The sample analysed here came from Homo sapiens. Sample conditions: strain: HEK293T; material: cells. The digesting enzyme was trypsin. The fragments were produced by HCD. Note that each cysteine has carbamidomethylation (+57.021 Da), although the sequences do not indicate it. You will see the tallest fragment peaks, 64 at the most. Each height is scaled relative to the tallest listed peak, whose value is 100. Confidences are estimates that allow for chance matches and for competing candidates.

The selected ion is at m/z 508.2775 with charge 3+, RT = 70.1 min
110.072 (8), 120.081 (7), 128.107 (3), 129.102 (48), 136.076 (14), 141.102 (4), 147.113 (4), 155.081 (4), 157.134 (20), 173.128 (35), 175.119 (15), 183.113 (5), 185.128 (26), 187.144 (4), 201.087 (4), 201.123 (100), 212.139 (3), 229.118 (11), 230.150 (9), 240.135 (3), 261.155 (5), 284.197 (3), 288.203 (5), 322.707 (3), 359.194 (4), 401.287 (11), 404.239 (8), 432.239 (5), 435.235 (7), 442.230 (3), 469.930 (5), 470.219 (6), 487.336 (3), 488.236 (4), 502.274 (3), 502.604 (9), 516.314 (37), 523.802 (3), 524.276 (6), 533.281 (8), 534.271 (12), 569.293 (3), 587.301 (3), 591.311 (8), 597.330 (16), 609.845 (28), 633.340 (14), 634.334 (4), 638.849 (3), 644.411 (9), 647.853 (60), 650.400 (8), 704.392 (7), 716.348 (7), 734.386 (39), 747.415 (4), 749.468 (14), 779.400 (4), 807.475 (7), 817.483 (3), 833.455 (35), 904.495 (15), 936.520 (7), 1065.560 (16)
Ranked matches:
1. DITKEEYKDILR [0.85]
2. something else [0.15]
Elemental formula: C67H111N17O23; Monoisotopic mass: 1521.8039 Da; Error: +4.5 ppm; Matched intensity: 50%; Cleavages seen: 11 of 11
Identified fragments:
110.072 8 ?
120.081 7 ?
128.107 3 ?
129.102 48 ?
136.076 14 immonium Y
141.102 4 ?
147.113 4 ?
155.081 4 ?
157.134 20 ?
173.128 35 ?
175.119 15 y1
183.113 5 ?
185.128 26 ?
187.144 4 ?
201.087 4 ?
201.123 100 a2
212.139 3 internal-TK-H2O
229.118 11 b2
230.150 9 internal-TK
240.135 3 ?
261.155 5 ?
284.197 3 ?
288.203 5 y2
322.707 3 y5 2+
359.194 4 internal-TKE
401.287 11 y3
404.239 8 y6 2+
432.239 5 y10 3+
435.235 7 ?
442.230 3 ?
469.930 5 y11 3+
470.219 6 ?
487.336 3 ?
488.236 4 internal-TKEE
502.274 3 prec-H2O 3+
502.604 9 prec-NH3 3+
516.314 37 y4
523.802 3 ?
524.276 6 y8-H2O 2+
533.281 8 y8 2+
534.271 12 ?
569.293 3 b5-H2O
587.301 3 b5
591.311 8 ?
597.330 16 y9 2+
609.845 28 ?
633.340 14 ?
634.334 4 ?
638.849 3 y10-H2O 2+
644.411 9 y5
647.853 60 y10 2+
650.400 8 ?
704.392 7 y11 2+
716.348 7 b6
734.386 39 ?
747.415 4 ?
749.468 14 ?
779.400 4 ?
807.475 7 y6
817.483 3 ?
833.455 35 ?
904.495 15 ?
936.520 7 y7
1065.560 16 y8